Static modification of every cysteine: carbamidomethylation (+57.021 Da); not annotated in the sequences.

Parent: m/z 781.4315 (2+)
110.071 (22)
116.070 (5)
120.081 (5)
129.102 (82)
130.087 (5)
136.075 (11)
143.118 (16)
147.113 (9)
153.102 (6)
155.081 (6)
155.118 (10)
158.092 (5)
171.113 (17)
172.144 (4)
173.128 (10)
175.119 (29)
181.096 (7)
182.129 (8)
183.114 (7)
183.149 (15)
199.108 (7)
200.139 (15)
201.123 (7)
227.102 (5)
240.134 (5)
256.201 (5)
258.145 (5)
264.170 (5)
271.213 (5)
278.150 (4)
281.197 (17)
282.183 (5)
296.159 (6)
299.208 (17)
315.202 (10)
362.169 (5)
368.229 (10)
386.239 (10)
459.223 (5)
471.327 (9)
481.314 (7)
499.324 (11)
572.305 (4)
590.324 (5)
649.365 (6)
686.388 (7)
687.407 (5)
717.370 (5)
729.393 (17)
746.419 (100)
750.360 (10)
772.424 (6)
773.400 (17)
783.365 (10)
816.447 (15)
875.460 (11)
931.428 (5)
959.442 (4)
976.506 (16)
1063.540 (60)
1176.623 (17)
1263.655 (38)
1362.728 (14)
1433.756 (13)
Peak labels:
175.119 y1 +R
649.365 y5
746.419 y6 +P
875.460 y7 +E
976.506 y8 +T
1063.540 y9 +S
1176.623 y10 +I
1263.655 y11 +S
1362.728 y12 +V
1433.756 y13 +A
200.139 b2 +KA
299.208 b3 +V
386.239 b4 +S
499.324 b5 +I
687.407 b7 +ST
816.447 b8 +E
158.092 y1-NH3
729.393 y6-NH3
182.129 b2-H2O
183.114 b2-NH3
281.197 b3-H2O
282.183 b3-NH3
368.229 b4-H2O
481.314 b5-H2O
172.144 a2
271.213 a3
471.327 a5
772.424 parent-H2O++
143.118 AV-CO internal
171.113 AV internal
173.128 SI-CO internal
181.096 PT-H2O internal
199.108 PT internal
201.123 SI internal
227.102 EP internal
240.134 AVS-H2O internal
258.145 AVS internal
278.150 PPT-H2O internal
296.159 PPT internal
362.169 PTY internal
459.223 PPTY internal
572.305 PPTYL internal
136.075 immonium Y
Possible identities:
  KAVSISTEPPTYLR (confidence 99%)
PTMs: none
Molecular formula: C70H116N18O22
Monoisotopic mass: 1560.8512 Da
Intensity explained: 70%
Cleavages seen: 10 of 13
Source protein: SWI/SNF-related matrix-associated actin-dependent regulator of chromatin subfamily B member 1 (SMARCB1, Q12824)
Taxon: Homo sapiens
Precursor neutral mass: 1560.848 Da
Cleavage: one end was not made by the enzyme
Order not fixed by the main ion series: P10-L13

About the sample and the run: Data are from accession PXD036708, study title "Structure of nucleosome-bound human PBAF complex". The sample comes from Homo sapiens. Recorded for this sample: strain: Expi293F; material: purified recombinant PBAF complex bound to acetylated nucleosome; treatment: DSS cross-linking with ADP-BeF3. Proteins were digested with trypsin. These are HCD spectra acquired on Q Exactive.